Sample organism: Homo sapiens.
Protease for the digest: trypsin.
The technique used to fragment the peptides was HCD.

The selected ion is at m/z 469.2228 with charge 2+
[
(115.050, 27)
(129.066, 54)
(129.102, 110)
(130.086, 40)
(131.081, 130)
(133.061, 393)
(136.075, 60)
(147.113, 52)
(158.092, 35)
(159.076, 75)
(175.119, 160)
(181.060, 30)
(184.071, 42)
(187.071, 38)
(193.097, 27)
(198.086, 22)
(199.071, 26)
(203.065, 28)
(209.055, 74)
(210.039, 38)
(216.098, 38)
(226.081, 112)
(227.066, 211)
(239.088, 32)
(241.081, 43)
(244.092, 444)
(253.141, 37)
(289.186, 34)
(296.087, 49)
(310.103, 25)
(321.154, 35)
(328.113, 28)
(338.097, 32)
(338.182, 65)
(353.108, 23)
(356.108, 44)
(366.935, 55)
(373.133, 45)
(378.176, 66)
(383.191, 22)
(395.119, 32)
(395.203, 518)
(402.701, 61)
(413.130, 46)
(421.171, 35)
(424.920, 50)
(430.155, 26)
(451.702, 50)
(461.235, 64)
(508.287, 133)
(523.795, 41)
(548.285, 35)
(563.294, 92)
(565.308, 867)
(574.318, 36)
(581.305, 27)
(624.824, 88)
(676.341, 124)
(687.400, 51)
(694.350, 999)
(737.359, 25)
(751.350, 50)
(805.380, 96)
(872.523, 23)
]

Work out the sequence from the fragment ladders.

For the precursor at m/z 469.2228 in charge state 2+, the neutral mass is 936.431 Da.

With water plus a proton (19.018) as the starting point, the y ladder from the C-terminus reads:
y1 175.119: +156.101 = R
y2 338.182: +163.063 = Y
y3 395.203: +57.021 = G
y4 508.287: +113.084 = L/I
y5 565.308: +57.021 = G
y6 694.350: +129.042 = E
Taking the last y ion from MH+ leaves 243.09 = perhaps D + Q, or E + N, or G + W (order unknown)

b series, read from the N-terminus, beginning at a proton (1.007):
b2 244.092: +243.085 = perhaps D + Q, or E + N, or G + W (order unknown)
b3 373.133: +129.041 = E
b4 430.155: +57.022 = G

Combined: <243.085>EGLGYR. These steps give only the mass of each gap. L is written for L/I.

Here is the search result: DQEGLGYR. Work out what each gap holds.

- DQ: calculated 243.086, observed 243.085
Whole peptide: calculated 936.430 Da, measured 936.431.

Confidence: very high, 99%
Ion assignments:
mz,ion
136.08,immonium Y
158.09,y1-NH3
159.08,internal EG-CO
175.12,y1
187.07,internal EG
216.10,a2
226.08,b2-H2O
227.07,b2-NH3
244.09,b2
321.15,y2-NH3
338.18,y2
356.11,b3-NH3
373.13,b3
378.18,y3-NH3
395.20,y3
402.70,y7-H2O 2+
413.13,b4-NH3
430.16,b4
508.29,y4
548.29,y5-NH3
565.31,y5
676.34,y6-H2O
694.35,y6
805.38,y7-NH3